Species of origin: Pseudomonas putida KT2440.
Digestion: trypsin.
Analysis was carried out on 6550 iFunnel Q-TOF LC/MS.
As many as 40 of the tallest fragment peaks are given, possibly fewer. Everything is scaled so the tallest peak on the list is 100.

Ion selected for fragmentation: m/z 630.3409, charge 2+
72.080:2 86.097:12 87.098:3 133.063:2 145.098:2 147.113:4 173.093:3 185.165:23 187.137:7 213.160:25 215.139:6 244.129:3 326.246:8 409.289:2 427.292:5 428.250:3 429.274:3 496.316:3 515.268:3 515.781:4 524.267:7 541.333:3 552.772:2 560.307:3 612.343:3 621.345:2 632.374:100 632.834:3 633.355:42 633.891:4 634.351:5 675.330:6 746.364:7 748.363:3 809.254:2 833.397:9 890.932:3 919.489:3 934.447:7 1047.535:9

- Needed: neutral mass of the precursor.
  With 1.00728 as the proton mass, (m/z − 1.00728) × 2 = 1258.667 Da.

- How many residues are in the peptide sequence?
  Peptide length = 12 residues.

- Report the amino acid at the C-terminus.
  K, that is, lysine.

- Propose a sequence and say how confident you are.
  LVLTSADGQDIK (prob. 0.99)

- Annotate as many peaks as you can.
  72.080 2 imm V
86.097 12 imm L/I
87.098 3 ?
133.063 2 ?
145.098 2 ?
147.113 4 y1
173.093 3 ?
185.165 23 a2
187.137 7 ?
213.160 25 b2
215.139 6 ?
244.129 3 ?
326.246 8 b3
409.289 2 ?
427.292 5 b4
428.250 3 ?
429.274 3 ?
496.316 3 b5-H2O
515.268 3 y10-H2O++
515.781 4 ?
524.267 7 y10++
541.333 3 ?
552.772 2 ?
560.307 3 y5
612.343 3 ?
621.345 2 prec-H2O++
632.374 100 ?
632.834 3 ?
633.355 42 ?
633.891 4 ?
634.351 5 ?
675.330 6 y6
746.364 7 y7
748.363 3 ?
809.254 2 ?
833.397 9 y8
890.932 3 ?
919.489 3 ?
934.447 7 y9
1047.535 9 y10

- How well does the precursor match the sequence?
  The calculated m/z is 630.3457, so the error is -7.6 ppm.

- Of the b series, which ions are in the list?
  b2, b3 and b4.

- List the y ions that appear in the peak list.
  y1, y5, y6, y7, y8, y9 and y10.